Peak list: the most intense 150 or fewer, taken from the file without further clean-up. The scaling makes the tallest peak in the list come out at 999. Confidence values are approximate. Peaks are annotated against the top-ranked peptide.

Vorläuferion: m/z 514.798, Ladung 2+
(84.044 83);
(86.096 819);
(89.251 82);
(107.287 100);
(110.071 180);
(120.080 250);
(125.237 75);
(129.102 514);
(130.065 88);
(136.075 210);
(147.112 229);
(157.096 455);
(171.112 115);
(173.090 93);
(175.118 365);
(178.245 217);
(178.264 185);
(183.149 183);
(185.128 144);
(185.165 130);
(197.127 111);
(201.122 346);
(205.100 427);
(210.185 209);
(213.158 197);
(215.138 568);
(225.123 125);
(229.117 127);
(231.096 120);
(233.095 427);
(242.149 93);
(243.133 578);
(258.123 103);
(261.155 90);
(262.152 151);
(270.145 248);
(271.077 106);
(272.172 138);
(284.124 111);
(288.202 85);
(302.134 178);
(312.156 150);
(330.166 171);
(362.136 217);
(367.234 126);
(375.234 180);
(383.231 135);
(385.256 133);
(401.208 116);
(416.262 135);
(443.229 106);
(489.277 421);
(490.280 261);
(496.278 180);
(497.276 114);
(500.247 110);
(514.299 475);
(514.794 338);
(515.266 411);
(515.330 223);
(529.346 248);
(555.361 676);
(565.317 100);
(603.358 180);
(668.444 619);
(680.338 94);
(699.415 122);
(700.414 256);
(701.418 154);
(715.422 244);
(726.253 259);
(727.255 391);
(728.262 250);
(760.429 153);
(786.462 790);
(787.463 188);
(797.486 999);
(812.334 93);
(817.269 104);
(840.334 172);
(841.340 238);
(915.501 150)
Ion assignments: 84.044 is Imm-E-H2O, 86.096 is Imm-L/I, 175.118 is y1+, 215.138 is a2+, 225.123 is b2-H2O+, 243.133 is b2+, 416.262 is y3+, 500.247 is b4+, 514.794 is parent++, 529.346 is y4+, 715.422 is y5+, 786.462 is y6+, 787.463 is y6+ isotope, 915.501 is y7+
Suggested sequence: LEAWLIQR
Reliability: 0.99
Modifications: none
Chemical formula: C48H77N13O12
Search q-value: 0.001
Precursor neutral mass: 1027.581 Da

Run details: Recorded for this sample: organism: Saccharomyces cerevisiae. Digested with trypsin. Dissociation method: HCD.